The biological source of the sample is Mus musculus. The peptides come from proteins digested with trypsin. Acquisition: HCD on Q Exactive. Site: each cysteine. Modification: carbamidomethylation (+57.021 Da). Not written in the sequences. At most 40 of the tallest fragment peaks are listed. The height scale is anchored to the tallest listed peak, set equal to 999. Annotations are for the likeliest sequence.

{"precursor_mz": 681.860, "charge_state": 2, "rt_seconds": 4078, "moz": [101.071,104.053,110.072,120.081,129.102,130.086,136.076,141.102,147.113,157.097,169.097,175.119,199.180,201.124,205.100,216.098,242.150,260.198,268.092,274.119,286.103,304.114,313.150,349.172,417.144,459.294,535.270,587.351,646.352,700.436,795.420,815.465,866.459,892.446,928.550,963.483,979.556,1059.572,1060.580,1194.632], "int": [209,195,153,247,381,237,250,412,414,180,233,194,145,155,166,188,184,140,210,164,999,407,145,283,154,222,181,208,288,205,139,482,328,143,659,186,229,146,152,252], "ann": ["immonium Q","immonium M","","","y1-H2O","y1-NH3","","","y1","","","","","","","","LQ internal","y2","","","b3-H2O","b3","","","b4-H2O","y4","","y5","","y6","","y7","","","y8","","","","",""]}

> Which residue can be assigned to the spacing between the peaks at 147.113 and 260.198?
Observed difference: 113.085. Matching residue: leucine or isoleucine (L/I). Residue mass: 113.084.

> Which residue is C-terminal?
Lysine [K].

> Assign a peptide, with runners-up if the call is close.
1. DSTMLDLQAQLK (prob. 0.99)

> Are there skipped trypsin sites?
There are none.

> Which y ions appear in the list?
y1, y2, y4, y5, y6, y7 and y8.

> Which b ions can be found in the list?
b3.